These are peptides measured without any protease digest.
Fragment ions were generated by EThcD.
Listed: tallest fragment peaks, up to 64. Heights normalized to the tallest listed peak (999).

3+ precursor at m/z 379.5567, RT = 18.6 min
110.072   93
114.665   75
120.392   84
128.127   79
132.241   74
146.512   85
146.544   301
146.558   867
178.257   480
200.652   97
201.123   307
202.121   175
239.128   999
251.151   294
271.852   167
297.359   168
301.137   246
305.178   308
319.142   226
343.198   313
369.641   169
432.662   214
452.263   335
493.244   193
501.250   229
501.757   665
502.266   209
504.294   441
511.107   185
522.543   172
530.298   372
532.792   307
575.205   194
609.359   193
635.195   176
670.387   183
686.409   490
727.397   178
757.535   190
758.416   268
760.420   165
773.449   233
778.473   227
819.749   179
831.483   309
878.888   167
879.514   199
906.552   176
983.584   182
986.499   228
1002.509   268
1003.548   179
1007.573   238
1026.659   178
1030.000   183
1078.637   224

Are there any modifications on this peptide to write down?
No, nothing to report.

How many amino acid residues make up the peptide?
A total of 10 residues.

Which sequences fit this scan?
HLPSRGITQK - 99%

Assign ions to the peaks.
z5 = 530.298; z6 = 686.409; z7 = 773.449; z9 = 983.584; b2 = 251.151; c4 = 452.263; c7 = 778.473; c8 = 879.514; c9 = 1007.573; c9++ = 504.294; y6-NH3++ = 343.198; imm H = 110.072